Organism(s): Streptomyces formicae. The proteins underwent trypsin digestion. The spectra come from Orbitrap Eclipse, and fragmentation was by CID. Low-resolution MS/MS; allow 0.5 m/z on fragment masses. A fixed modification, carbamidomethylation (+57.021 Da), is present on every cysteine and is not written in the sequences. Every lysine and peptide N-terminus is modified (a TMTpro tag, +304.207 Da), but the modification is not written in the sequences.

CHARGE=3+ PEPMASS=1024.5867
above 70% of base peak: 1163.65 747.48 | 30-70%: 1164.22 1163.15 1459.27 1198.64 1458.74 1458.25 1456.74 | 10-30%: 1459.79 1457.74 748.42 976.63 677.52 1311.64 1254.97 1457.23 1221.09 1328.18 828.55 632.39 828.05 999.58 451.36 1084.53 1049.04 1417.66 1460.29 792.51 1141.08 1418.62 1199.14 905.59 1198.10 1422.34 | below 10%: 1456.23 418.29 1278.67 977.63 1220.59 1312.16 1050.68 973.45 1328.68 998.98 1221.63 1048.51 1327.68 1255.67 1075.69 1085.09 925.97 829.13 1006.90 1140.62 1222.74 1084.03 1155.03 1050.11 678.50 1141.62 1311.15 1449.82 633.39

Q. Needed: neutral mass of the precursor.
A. Take the m/z, subtract 1.00728, multiply what remains by 3, and you get 3070.738 Da.

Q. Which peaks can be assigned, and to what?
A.
mz,ion
451.36,y1+ +K
677.52,y3+ +LL
792.51,y4+ +D
905.59,y5+ +L
976.63,y6+ +A
1075.69,y7+ +V
828.05,y9++ +KF
1163.65,y16++
1221.09,y17++ +D
1278.67,y18++ +D
1328.18,y19++ +V
418.29,b1+ +I
632.39,b3+ +VD
747.48,b4+ +D
973.45,b6+ +PE
1417.66,b11+
925.97,b12++ +K
998.98,b13++ +F
1049.04,b14++ +V
1084.53,b15++ +A
1141.08,b16++ +L
1198.10,b17++ +D
1254.97,b18++ +L
1311.64,b19++ +L
633.39,b3+ iso1
678.50,y3+ iso1
748.42,b4+ iso1
977.63,y6+ iso1
1418.62,b11+ iso1

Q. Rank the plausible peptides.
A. IVDDPEASGNDKFVALDLLK
Match confidence: 99%

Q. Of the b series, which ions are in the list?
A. b1, b3, b4, b6, b11, b12, b13, b14, b15, b16, b17, b18 and b19.